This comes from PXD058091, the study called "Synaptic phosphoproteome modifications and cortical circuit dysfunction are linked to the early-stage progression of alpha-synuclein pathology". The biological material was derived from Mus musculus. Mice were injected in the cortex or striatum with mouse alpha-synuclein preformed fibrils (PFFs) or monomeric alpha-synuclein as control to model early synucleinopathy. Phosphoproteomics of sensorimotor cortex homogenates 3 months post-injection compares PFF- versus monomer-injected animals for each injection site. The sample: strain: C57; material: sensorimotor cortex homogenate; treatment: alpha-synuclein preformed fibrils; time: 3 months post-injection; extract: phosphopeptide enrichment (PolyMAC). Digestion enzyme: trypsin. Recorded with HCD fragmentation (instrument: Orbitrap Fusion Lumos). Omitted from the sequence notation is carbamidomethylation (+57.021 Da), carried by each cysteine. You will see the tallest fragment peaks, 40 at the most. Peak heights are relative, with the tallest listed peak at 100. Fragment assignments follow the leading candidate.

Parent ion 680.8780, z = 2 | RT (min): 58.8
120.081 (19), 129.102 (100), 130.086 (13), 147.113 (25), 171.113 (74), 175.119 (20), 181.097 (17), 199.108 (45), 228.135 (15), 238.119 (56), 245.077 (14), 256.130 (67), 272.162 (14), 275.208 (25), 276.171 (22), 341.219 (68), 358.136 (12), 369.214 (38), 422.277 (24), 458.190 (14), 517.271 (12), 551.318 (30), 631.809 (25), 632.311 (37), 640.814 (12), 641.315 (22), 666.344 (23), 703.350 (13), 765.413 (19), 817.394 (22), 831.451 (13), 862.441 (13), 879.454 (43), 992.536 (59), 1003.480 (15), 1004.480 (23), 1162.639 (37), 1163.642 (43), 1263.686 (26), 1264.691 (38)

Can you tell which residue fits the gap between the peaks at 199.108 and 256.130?
Gap 57.022: glycine (G), residue mass 57.021.

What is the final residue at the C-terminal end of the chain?
Lysine, i.e. K.

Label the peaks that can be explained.
y_1 at 147.113, y_2 at 275.208, y_3 at 422.277, y_4 at 551.318, y_5 at 666.344, y_6 at 765.413, y_7 at 879.454, y_8 at 992.536, y_10 at 1162.639, y_11 at 1263.686, b_2 at 199.108, b_3 at 256.130, b_4 at 369.214, y_1-H2O at 129.102, y_1-NH3 at 130.086, y_7-NH3 at 862.441, b_2-H2O at 181.097, b_3-H2O at 238.119, a_2 at 171.113, a_3 at 228.135, a_4 at 341.219, DE internal at 245.077, TGI internal at 272.162, FK internal at 276.171, NVDE internal at 458.190, immonium F at 120.081, y_10 isotope at 1163.642, y_11 isotope at 1264.691

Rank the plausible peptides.
PTGILNVDEFKK
Reliability: 99%

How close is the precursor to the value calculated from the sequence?
Calculation gives m/z 680.8772, hence an error of +1.2 ppm.